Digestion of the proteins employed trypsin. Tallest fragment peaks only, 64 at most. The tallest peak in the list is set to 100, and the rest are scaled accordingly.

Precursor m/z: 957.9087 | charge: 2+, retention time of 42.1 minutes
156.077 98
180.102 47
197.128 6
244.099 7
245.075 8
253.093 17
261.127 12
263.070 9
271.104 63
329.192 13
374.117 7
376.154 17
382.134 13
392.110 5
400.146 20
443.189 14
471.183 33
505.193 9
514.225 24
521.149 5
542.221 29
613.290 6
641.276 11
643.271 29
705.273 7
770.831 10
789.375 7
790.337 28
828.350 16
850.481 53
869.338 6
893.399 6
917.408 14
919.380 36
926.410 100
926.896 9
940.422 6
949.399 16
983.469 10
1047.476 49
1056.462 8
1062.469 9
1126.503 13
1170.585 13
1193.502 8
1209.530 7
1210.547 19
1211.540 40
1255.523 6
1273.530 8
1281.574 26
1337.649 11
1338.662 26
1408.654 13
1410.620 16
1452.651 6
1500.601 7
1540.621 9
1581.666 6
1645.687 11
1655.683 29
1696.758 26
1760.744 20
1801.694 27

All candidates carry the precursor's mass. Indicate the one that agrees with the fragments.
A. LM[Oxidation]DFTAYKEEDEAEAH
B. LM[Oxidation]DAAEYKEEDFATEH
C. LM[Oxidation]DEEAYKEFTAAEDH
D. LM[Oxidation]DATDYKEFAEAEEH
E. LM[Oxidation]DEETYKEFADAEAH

(C)
In terms of matched b and y ions, the counts are 4 for A, 4 for B, 16 for C, 4 for D and 8 for E.

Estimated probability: 0.99
Peak identities:
y(1)	156.077
y(2)	271.104
y(3)	400.146
y(4)	471.183
y(5)	542.221
y(6)	643.271
y(7)	790.337
y(8)	919.380
y(9)	1047.476
y(10)	1210.547
y(11)	1281.574
y(12)	1410.620
b(2)	261.127
b(3)	376.154
b(4)	505.193
b(6)	705.273
y(2)-H2O	253.093
y(3)-H2O	382.134
y(10)-NH3	1193.502
b(2)-CH4SO	197.128
b(6)-CH4SO	641.276
b(10)-NH3	1255.523
p-NH3++	949.399
int. DE	245.075
int. M[Oxidation]D	263.070
int. DEE	374.117
int. M[Oxidation]DE	392.110